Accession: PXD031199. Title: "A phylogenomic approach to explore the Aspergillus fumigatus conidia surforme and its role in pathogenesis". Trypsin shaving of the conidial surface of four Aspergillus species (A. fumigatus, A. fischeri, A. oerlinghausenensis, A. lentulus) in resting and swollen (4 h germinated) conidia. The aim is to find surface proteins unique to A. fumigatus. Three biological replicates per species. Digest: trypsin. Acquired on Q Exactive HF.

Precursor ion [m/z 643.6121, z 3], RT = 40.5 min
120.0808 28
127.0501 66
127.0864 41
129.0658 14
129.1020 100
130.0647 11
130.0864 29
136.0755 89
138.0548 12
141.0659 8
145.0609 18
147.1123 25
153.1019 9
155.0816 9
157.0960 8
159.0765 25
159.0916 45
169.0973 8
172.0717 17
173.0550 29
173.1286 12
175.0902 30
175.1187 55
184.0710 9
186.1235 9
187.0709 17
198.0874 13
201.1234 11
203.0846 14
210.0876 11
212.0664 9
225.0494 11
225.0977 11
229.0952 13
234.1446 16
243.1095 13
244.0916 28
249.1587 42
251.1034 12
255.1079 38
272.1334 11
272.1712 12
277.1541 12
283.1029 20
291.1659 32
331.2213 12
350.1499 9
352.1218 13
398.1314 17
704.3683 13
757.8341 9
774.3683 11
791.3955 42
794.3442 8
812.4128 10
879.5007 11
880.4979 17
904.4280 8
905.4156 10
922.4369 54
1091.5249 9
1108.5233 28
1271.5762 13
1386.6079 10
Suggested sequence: GDAGNGADYWMSRQEGSK
Est. probability: 0.99
Mods: none
Molecular formula: C79H117N25O30S
Theoretical neutral mass: 1927.8119 Da
Precursor error: +1.3 ppm
Specificity: one end was not made by the enzyme
Stretches of unproven order: G1-D2, G4-N5, G6-A7, R13-E15
Peak annotations:
AG internal	129.07
y1-18	129.10
y1-17	130.09
immonium Y	136.08
a2	145.06
y1	147.11
DA-28 internal	159.08
immonium W	159.09
GN internal	172.07
b2	173.06
DA internal	187.07
y2	234.14
AGN internal	243.11
b3	244.09
b4-18	283.10
y3	291.17
YW internal	350.15
b5-17	398.13
y6	704.37
y13(2+)	757.83
y7-17	774.37
y7	791.40
y8-18	904.43
y8-17	905.42
y8	922.44
y9	1108.52
y10	1271.58
y11	1386.61